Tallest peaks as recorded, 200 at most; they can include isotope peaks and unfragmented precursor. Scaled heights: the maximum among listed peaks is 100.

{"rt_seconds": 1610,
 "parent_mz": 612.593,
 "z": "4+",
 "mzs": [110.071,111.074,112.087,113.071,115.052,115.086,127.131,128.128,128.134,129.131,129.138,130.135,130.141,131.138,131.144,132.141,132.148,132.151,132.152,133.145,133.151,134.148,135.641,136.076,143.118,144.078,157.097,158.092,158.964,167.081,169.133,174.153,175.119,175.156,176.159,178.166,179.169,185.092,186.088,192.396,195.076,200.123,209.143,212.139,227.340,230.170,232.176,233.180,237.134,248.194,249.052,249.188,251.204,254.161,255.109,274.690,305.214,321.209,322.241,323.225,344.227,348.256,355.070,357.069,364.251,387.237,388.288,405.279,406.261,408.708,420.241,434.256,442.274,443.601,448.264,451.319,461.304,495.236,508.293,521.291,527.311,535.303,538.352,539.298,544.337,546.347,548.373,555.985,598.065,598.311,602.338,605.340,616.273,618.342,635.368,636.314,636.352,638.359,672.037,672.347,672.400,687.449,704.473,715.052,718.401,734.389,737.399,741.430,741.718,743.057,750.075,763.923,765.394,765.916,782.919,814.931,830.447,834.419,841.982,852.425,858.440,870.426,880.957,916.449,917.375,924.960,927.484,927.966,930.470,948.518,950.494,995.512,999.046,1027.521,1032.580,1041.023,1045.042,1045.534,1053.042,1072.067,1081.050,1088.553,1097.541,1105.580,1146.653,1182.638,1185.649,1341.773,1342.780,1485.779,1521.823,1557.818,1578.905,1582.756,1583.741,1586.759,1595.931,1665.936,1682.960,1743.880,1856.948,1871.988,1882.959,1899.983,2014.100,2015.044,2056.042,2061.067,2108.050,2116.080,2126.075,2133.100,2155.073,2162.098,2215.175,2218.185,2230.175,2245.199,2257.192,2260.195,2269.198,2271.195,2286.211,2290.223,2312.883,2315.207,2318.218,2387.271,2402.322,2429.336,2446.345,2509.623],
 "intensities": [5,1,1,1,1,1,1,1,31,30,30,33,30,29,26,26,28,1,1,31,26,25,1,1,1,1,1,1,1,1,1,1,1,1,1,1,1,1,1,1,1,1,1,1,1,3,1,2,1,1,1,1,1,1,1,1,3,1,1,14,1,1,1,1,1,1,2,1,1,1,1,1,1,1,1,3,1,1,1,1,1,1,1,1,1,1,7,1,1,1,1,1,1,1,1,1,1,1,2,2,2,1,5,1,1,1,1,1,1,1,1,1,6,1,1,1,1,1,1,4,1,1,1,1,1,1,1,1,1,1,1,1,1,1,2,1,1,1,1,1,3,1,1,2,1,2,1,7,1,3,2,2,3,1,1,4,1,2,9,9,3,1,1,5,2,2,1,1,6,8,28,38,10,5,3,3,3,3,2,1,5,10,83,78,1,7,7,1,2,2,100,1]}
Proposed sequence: (tmtpro)-ETTESPRPVGQAADRPK(tmtpro)
Confidence in the match: good
Chemical formula: C92[13C]14H177N27[15N]4O34 | Explained intensity: 45% | Bond coverage: 12 of 16 | Protein match: Reticulon-1 (Rtn1, Q64548) | Protein's organism: Rattus norvegicus | Measured neutral mass: 2446.343 Da | Specificity: one end was not made by the enzyme | Order taken from the database: P6-R7, P8-V9, G10-A12
Matched peaks:
112.087 immonium R-NH3
127.131 tag reporter
128.128 tag reporter
128.134 tag reporter
129.131 tag reporter
129.138 tag reporter
130.135 tag reporter
130.141 tag reporter
131.138 tag reporter
131.144 tag reporter
132.141 tag reporter
132.148 tag reporter
132.151 tag reporter
132.152 tag reporter
133.145 tag reporter
133.151 tag reporter
134.148 tag reporter
274.690 y2++
305.214 tag ion
344.227 y3-NH3++
406.261 a1
434.256 b1
448.264 y10+++
451.319 y1
535.303 b2
548.373 y2
618.342 b3-H2O
636.352 b3
638.359 y15+++
672.037 y16+++
687.449 y3-NH3
704.473 y3
737.399 a4
741.430 y11-NH3++
765.394 b4
814.931 b13++
834.419 b5-H2O
841.982 y13++
852.425 b5
948.518 y15-NH3++
950.494 b15++
999.046 y16-NH3++
1088.553 b7-NH3
1105.580 b7
1146.653 y8
1557.818 b12
1578.905 y12-NH3
1595.931 y12
1665.936 y13-NH3
1682.960 y13
1743.880 b14
1871.988 a15
1882.959 b15-NH3
1899.983 b15
2014.100 y16

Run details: The material is from Rattus norvegicus. Conditions of this sample: material: hippocampus; time: aged (70 weeks old at start); tmt mix: ethanol gavage and water gavage rats; fraction: 18. The proteins underwent trypsin digestion. Acquisition was done on Q Exactive HF.